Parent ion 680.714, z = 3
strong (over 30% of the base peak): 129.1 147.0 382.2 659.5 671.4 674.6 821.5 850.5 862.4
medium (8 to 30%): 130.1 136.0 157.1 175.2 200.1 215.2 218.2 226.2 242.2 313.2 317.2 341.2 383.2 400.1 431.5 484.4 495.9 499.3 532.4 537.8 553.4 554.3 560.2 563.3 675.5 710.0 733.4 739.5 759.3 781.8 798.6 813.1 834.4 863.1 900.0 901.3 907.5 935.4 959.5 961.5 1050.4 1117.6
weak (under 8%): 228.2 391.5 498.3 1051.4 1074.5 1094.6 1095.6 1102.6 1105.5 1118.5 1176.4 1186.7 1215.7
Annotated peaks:
y1 147.0
y2 218.2
y3 317.2
y5 563.3
y7 733.4
y8 834.4
y9 935.4
y10 1050.4
y14^2+ 781.8
y15^2+ 850.5
y16^2+ 900.0
b2 129.1
b3 242.2
b4 341.2
b9^2+ 495.9
b10 1105.5
b10^2+ 553.4
b14^2+ 739.5
b15^2+ 813.1
y2-H2O 200.1
a4 313.2
b8 or b16^2+ 862.4
y10 isotope 1051.4
Candidates: {"AGIVHRLDKDTTGLM(+15.99)VVAK": 0.99}
Modified residues: oxidation on M15
Share of listed intensity explained: 41%
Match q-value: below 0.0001
Precursor neutral mass: 2039.120 Da

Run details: Protease used: trypsin. For these measurements the instrument was Orbitrap Fusion and fragmentation was done by HCD. MS2 resolution: low (0.5 m/z tolerance).